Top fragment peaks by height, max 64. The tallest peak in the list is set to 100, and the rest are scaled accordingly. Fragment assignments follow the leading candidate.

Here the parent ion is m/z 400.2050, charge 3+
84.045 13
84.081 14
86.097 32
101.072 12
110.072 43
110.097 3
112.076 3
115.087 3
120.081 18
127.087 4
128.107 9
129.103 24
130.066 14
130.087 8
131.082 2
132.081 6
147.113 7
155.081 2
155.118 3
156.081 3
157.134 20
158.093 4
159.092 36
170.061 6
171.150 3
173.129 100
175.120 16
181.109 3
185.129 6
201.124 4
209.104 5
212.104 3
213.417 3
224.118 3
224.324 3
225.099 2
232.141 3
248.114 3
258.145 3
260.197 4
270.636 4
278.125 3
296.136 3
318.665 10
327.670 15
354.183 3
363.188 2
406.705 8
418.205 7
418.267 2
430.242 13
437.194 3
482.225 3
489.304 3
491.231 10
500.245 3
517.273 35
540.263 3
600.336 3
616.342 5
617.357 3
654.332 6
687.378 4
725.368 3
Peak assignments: 175.120 is y1+, 430.242 is y4+, 517.273 is y5+, 654.332 is y6+, 327.670 is y6++, 725.368 is y7+, 363.188 is y7++, 406.705 is y8++, 201.124 is b2+, 158.093 is y1-NH3+, 500.245 is y5-NH3+, 318.665 is y6-H2O++, 354.183 is y7-H2O++, 491.231 is y9-NH3++, 173.129 is a2+, 127.087 is internal-GP-CO, 155.081 is internal-GP, 181.109 is internal-AH-CO, 209.104 is internal-AH, 225.099 is internal-HS, 278.125 is internal-SAH-H2O, 296.136 is internal-SAH, 110.072 is imm(H), 159.092 is imm(W)
Ranking:
* TVWSAHSGPTR: 0.99
Formula: C52H79N17O16 | Theoretical neutral mass: 1197.5891 Da | Precursor error: +3.4 ppm | Intensity explained: 55% | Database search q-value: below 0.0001 | From protein: Proprotein convertase subtilisin/kexin type 9 (PCSK9, Q8NBP7) | Precursor neutral mass: 1197.593 Da

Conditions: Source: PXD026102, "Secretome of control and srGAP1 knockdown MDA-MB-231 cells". The sample under study is from Homo sapiens. Sample conditions: strain: MDA-MB-231; material: conditioned medium (secretome); health: breast cancer; time: 48 h conditioning. Enzyme: trypsin. Spectrometer: Q Exactive HF.